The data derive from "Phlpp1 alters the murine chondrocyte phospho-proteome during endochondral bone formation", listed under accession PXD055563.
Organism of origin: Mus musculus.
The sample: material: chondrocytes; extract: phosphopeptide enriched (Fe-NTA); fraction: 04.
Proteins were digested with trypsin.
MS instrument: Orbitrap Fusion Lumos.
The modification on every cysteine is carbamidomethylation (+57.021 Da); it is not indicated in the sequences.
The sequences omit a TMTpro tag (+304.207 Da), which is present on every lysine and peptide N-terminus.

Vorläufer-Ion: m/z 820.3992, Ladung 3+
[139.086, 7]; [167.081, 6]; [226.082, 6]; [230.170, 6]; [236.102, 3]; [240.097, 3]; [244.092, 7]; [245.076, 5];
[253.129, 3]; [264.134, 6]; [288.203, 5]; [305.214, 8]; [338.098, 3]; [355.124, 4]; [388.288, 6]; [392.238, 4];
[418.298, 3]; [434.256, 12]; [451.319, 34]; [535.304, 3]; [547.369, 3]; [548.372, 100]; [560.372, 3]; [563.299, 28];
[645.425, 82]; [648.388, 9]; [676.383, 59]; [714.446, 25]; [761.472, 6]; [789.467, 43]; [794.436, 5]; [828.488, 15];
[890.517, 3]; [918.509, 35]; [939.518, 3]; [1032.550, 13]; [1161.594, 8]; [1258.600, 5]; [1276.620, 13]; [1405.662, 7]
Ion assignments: 451.319 y1+ +K | 548.372 y2+ +P | 645.425 y3+ +P | 434.256 b1+ +E | 563.299 b2+ +E | 676.383 b3+ +L | 789.467 b4+ +L | 918.509 b5+ +E | 1032.550 b6+ +N | 1161.594 b7+ +E | 1276.620 b8+ +D | 1405.662 b9+ +E | 714.446 y4-H3PO4+ | 828.488 y5-H3PO4+ | 1258.600 b8-H2O+ | 535.304 a2+ | 648.388 a3+ | 761.472 a4+ | 890.517 a5+ | 226.082 int. EN-H2O | 244.092 int. EN | 245.076 int. ED | 305.214 intact tag
Sequence: EELLENEDEQNS(+79.97)PPK [99%]
Modified residues: phosphorylation on S12
Elemental formula: C89[13C]14H166N21[15N]4O41P
Calculated monoisotopic mass: 2458.1762 Da
Error: -0.2 ppm
Matched intensity: 88%
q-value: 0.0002
Stretches of unproven order: Q10-S12